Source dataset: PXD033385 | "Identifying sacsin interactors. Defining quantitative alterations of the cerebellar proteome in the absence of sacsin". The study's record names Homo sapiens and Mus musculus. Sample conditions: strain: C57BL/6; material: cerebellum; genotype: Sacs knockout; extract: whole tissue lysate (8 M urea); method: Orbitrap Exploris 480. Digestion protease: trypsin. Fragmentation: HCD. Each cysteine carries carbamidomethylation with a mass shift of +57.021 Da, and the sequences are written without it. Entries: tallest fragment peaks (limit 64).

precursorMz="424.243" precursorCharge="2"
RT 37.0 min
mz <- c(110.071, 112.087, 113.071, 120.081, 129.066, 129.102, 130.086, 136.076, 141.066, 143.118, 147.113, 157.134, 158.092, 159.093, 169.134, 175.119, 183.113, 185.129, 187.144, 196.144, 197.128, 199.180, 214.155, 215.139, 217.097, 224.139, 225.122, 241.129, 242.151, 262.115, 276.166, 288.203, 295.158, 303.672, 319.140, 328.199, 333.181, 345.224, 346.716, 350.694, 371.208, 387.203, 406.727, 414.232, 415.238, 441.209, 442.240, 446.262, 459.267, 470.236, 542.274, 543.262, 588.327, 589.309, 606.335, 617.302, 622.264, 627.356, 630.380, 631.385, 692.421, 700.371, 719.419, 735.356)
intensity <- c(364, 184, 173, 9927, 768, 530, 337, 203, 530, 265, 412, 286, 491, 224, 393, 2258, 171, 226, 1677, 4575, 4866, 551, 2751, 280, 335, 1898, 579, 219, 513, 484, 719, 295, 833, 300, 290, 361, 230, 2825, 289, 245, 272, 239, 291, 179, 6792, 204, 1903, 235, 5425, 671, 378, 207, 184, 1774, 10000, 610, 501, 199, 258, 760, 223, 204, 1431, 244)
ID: QLFNGLR (prob. 0.99)
PTMs: none
Calculated mass: 846.4712 Da
Share of listed intensity explained: 68%
Observed mass: 846.471 Da
Matched peaks: immonium R-NH3 112.087 | immonium F 120.081 | y1-NH3 158.092 | y1 175.119 | a2 214.155 | b2-H2O 224.139 | b2-NH3 225.122 | b2 242.151 | y2 288.203 | y5-NH3^2 295.158 | y5^2 303.672 | int. FNG 319.140 | y3-NH3 328.199 | y3 345.224 | b3-H2O 371.208 | precursor-H2O^2 415.238 | y4-NH3 442.240 | y4 459.267 | b5-H2O 542.274 | y5-NH3 589.309 | y5 606.335 | y6 719.419